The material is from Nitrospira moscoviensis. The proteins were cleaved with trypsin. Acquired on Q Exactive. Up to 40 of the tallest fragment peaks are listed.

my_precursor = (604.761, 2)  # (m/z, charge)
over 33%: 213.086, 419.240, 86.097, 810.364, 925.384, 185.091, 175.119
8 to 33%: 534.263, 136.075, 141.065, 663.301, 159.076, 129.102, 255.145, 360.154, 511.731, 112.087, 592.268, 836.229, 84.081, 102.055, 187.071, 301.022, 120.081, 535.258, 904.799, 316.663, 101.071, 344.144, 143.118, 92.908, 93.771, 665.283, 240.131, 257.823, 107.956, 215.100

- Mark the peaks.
  419.24 y3, 810.36 y6, 175.12 y1, 534.26 y4, 663.30 y5, 159.08 a2, 255.15 y2-NH3, 360.15 internal PDF, 511.73 y8²⁺, 112.09 imm. R-NH3, 102.06 imm. E, 187.07 b2, 120.08 imm. F

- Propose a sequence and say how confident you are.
  ADPDFEDFPR (confident)

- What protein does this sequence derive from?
  Putative Universal stress protein (NITMOv2_2991, A0A0K2GEL7), residues 53 to 62.

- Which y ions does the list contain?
  y1, y3, y4, y5, y6 and y8.

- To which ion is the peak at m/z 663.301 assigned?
  You are looking at y5 at m/z 663.301, which corresponds to the last 5 residues (EDFPR), charge 1+.